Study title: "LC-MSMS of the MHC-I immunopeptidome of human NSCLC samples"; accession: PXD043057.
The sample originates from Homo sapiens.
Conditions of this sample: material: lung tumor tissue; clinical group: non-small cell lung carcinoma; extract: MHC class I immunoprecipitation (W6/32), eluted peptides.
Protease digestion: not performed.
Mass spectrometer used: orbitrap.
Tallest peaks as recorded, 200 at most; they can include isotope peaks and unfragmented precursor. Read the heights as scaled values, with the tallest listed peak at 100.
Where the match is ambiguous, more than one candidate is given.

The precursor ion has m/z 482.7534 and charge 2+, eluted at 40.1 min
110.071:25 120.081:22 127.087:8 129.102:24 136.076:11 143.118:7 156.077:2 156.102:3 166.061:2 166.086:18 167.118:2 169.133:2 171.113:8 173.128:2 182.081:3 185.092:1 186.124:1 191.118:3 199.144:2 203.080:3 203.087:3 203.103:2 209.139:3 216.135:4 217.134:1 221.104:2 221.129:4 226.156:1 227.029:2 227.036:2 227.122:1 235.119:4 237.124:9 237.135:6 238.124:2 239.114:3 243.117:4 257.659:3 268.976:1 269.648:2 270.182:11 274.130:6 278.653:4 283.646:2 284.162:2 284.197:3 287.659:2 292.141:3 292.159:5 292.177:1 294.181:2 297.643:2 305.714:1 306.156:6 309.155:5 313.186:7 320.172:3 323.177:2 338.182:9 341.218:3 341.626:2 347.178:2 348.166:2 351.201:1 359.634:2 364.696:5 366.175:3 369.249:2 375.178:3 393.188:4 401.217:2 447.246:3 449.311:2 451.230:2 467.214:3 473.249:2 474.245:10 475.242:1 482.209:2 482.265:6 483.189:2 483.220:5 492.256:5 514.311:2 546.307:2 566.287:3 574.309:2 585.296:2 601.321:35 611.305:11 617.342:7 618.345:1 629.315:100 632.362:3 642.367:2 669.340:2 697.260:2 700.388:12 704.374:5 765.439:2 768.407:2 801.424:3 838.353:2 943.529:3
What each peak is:
y1: 166.086
y2: 237.124
y4: 473.249
b3: 292.141
b4: 393.188
b5: 492.256
b6: 629.315
b7^2+: 364.696
b3-18: 274.130
b4-18: 375.178
b6-18: 611.305
b6-18^2+: 306.156
a2: 127.087
a6: 601.321
precursor-17^2+: 474.245
int. VA-28: 143.118
int. VA: 171.113
int. VH-28: 209.139
int. HT-18: 221.104
int. PH: 235.119
int. VH: 237.135
int. HT: 239.114
int. HTV-18: 320.172
int. HTV: 338.182
int. HTVH: 475.242
Imm-H: 110.071
Imm-F: 120.081
y2 isotope: 238.124
Proposed peptide: GPHTVHVAF 0.99
Modified residues: none; Molecular formula: C45H65N13O11; Matched intensity: 57%; Bonds covered: 6 of 8; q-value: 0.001; Neutral mass: 963.492 Da